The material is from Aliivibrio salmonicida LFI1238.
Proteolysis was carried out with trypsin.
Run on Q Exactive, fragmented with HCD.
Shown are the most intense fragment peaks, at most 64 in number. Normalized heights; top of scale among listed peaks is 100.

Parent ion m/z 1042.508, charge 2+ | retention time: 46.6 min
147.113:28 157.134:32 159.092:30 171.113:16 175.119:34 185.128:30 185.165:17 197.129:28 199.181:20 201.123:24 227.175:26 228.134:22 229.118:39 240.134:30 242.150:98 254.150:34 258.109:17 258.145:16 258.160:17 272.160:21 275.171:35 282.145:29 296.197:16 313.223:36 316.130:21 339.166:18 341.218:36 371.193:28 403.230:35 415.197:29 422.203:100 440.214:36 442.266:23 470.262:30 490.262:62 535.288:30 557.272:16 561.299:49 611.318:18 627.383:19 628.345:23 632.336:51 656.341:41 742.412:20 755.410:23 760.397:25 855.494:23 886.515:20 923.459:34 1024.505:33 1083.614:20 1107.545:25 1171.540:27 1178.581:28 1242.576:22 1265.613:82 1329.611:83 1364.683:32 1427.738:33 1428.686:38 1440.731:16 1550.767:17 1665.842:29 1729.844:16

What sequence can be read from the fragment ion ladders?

The neutral mass of the precursor (m/z 1042.508, 2+) is 2083.001 Da.

Series: y; read from: C-terminus; start: water plus a proton (19.018):
y1 147.113: +128.095 = K
y? 275.171: +128.058 = a gap (could be Q, or A + G, in either order)
y? 403.230: +128.059 = a gap (could be Q, or A + G, in either order)
y? 490.262: +87.032 = S
y? 561.299: +71.037 = A
y? 632.336: +71.037 = A
y? 760.397: +128.061 = Q
y? 923.459: +163.062 = Y
y? 1024.505: +101.046 = T
y? 1171.540: +147.035 = M(+15.99)
y? 1242.576: +71.036 = A
y? 1329.611: +87.035 = S
y? 1428.686: +99.075 = V
Beyond the last y ion, up to the whole peptide (MH+): 655.32 = a stretch that the mass alone does not identify

b fragments, read from the N-terminus, starting with one proton (1.007):
b? 242.150: +241.143 = a gap (could be L/I + Q, in either order)
b? 341.218: +99.068 = V
b? 470.262: +129.044 = E
b? 656.341: +186.079 = W
b? 755.410: +99.069 = V

Combined: {241.143}VEWVSAM(ox)TYQAAS{128.059}{128.058}K. These steps give only the mass of each gap.

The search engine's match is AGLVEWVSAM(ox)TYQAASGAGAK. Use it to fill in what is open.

Gap 241.143 -> AGL (241.143)
Gap 128.059 -> GA (128.059)
Gap 128.058 -> GA (128.059)
Whole peptide: calculated 2083.004 Da, measured 2083.001.

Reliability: almost certain, 99%
Peak labels: y1 at 147.113 | y3 at 275.171 | y5 at 403.230 | y6 at 490.262 | y7 at 561.299 | y8 at 632.336 | y9 at 760.397 | y10 at 923.459 | y11 at 1024.505 | y12 at 1171.540 | y13 at 1242.576 | y14 at 1329.611 | y15 at 1428.686 | b3 at 242.150 | b4 at 341.218 | b5 at 470.262 | b6 at 656.341 | b7 at 755.410 | y2-NH3 at 201.123 | y3-NH3 at 258.145 | y12-CH4SO at 1107.545 | y13-CH4SO at 1178.581 | y14-CH4SO at 1265.613 | y15-CH4SO at 1364.683 | y16-CH4SO at 1550.767 | a4 at 313.223 | a5 at 442.266 | a6 at 628.345 | internal-GL at 171.113 | internal-VE at 229.118 | internal-EW at 316.130 | internal-VEW at 415.197 | imm(W) at 159.092